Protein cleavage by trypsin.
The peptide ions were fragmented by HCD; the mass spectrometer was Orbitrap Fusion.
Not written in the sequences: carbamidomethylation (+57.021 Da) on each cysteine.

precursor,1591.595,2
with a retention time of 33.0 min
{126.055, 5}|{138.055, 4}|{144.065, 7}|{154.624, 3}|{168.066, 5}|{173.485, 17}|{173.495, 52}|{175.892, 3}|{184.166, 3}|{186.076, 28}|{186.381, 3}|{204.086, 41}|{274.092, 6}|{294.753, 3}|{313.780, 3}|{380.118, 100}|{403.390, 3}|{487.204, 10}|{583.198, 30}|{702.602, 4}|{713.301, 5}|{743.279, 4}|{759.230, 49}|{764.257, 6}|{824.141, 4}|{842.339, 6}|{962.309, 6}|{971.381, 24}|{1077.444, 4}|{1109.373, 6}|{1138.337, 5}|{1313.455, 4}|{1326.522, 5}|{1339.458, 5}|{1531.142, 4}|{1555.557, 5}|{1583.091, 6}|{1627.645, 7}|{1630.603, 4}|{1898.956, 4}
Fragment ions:
764.257  y6
1109.373  y9 +DTE
1339.458  y11 +TE
487.204  b4
713.301  b6 +PE
842.339  b7 +E
971.381  b8 +E
1326.522  b11 +PEE
1627.645  b14 +TAE
1583.091  precursor-NH3++
Plausible peptides:
- VEEEPEEEPEETAEDTTEDTEQDEDEE, very likely, 90%
Formula: C125H184N28O69 | Matched intensity: 17% | Cleavages seen: 9 of 26 | Protein: Endoplasmin (HSP90B1, P14625) | Location: 755-781 | Organism: Homo sapiens | Observed mass: 3181.175 Da | Termini: one end was not made by the enzyme